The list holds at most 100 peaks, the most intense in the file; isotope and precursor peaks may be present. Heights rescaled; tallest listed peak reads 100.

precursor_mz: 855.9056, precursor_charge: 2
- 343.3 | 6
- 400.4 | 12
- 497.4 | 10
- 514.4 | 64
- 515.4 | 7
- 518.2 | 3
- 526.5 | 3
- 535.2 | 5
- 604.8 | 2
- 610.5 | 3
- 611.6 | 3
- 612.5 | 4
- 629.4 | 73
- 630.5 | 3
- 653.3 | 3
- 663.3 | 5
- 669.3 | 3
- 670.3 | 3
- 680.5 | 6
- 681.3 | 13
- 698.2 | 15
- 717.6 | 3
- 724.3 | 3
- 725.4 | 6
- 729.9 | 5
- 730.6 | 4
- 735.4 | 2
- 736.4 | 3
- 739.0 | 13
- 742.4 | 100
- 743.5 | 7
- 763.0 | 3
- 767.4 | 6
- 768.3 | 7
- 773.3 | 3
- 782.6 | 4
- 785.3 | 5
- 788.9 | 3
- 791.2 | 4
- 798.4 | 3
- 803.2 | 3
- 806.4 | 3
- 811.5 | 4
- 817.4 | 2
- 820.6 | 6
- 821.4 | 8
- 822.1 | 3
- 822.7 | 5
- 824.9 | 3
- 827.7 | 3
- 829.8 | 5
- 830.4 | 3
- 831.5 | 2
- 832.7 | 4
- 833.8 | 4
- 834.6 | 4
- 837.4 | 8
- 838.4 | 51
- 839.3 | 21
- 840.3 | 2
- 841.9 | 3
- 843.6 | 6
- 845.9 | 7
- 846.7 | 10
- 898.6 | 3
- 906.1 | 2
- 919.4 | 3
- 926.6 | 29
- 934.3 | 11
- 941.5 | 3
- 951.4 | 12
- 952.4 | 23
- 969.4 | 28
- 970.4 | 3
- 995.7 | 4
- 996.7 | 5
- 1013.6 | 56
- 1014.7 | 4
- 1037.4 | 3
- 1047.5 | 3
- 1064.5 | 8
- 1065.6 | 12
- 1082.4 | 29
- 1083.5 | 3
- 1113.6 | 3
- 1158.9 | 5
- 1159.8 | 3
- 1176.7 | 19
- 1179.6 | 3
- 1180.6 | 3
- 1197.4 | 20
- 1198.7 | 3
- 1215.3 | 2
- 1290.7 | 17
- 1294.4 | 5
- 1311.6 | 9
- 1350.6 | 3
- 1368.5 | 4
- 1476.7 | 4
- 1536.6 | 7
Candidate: AYGENYSAILDNGPAR, very high
Modified residues: none | Molecular formula: C74H111N21O26 | Precursor error: -2.5 ppm | Explained intensity: 77% | Backbone bonds with an ion: 10 of 15 | Neutral mass: 1709.797 Da
Assignments:
ion	m/z
y3	343.3
y4	400.4
y5	514.4
y6	629.4
y7	742.4
y9	926.6
y10	1013.6
y11	1176.7
y12	1290.7
y14	1476.7
y14++	739.0
b5	535.2
b6	698.2
b7	785.3
b9	969.4
b10	1082.4
b11	1197.4
b12	1311.6
y5-NH3	497.4
y7-NH3	725.4
y8-H2O	837.4
y10-NH3	996.7
b5-NH3	518.2
b6-NH3	681.3
b7-H2O	767.4
b7-NH3	768.3
b8-H2O	838.4
b9-H2O	951.4
b9-NH3	952.4
b10-H2O	1064.5
b10-NH3	1065.6
b11-H2O	1179.6
b11-NH3	1180.6
b13-H2O	1350.6
p-H2O++	846.7
y5 isotope	515.4
y6 isotope	630.5
y7 isotope	743.5
b8-H2O isotope	839.3
b9 isotope	970.4
y10 isotope	1014.7
b10 isotope	1083.5

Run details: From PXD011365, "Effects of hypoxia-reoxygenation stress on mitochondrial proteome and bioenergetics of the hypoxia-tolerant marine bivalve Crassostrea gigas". The sample analysed here came from Magallana gigas. Digested with trypsin. MS2 fragmentation method: CID. The fragment scans are low resolution (about ±0.5 m/z).